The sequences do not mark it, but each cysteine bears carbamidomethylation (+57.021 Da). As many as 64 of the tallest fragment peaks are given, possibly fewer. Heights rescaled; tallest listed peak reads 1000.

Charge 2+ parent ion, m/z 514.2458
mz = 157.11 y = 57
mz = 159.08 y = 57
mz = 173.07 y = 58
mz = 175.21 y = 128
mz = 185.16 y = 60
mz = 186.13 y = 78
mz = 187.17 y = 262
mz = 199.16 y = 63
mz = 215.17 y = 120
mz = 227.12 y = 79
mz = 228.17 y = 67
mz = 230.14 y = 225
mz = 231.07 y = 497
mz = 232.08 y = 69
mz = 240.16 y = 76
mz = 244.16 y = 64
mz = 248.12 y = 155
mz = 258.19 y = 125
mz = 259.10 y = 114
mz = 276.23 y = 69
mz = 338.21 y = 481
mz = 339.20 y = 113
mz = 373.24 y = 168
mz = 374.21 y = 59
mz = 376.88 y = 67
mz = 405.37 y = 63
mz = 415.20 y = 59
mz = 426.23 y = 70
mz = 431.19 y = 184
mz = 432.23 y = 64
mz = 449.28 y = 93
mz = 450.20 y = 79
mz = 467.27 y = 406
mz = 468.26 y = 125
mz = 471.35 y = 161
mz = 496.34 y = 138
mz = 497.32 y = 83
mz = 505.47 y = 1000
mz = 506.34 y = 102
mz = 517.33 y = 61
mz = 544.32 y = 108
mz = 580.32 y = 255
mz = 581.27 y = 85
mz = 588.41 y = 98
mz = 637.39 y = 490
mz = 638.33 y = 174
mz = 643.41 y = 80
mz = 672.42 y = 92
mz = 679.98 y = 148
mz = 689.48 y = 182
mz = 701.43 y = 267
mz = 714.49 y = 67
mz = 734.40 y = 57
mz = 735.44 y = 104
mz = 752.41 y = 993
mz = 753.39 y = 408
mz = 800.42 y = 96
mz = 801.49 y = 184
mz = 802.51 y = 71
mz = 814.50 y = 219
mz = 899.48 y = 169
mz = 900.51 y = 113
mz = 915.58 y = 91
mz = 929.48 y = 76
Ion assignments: [(175.21, "y1 +R"), (338.21, "y2 +Y"), (467.27, "y3 +E"), (580.32, "y4 +L"), (637.39, "y5 +G"), (752.41, "y6 +D"), (376.88, "y6^2"), (899.48, "y7 +F"), (276.23, "b2 +QF"), (157.11, "y1-H2O"), (449.28, "y3-H2O"), (734.40, "y6-H2O"), (258.19, "b2-H2O"), (373.24, "b3-H2O"), (431.19, "b4-NH3"), (544.32, "b5-NH3"), (672.42, "b6-H2O"), (248.12, "a2"), (505.47, "prec-H2O^2"), (432.23, "b4-NH3 iso1"), (468.26, "y3 iso1"), (581.27, "y4 iso1"), (638.33, "y5 iso1"), (753.39, "y6 iso1"), (900.51, "y7 iso1")]
Best match: QFDGLEYR
Confidence in the match: confident
Modifications: none | Mass error: -0.0 ppm | Backbone bonds with an ion: 7 of 7 | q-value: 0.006 | Measured neutral mass: 1026.477 Da | Order taken from the database: none

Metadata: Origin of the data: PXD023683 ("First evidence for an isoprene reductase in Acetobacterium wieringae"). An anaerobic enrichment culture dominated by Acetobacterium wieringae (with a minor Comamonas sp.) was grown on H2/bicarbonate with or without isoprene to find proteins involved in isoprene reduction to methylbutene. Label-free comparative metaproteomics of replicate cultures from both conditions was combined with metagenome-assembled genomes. Sample conditions: organism: enrichment culture (Acetobacterium wieringae and Comamonas sp.); material: cells; medium: H2/bicarbonate minimal medium; treatment: isoprene; time: 10 days. Cleavage enzyme: trypsin. Acquisition details: instrument Orbitrap Fusion Lumos, fragmentation HCD. The fragment scans are low resolution (about ±0.5 m/z).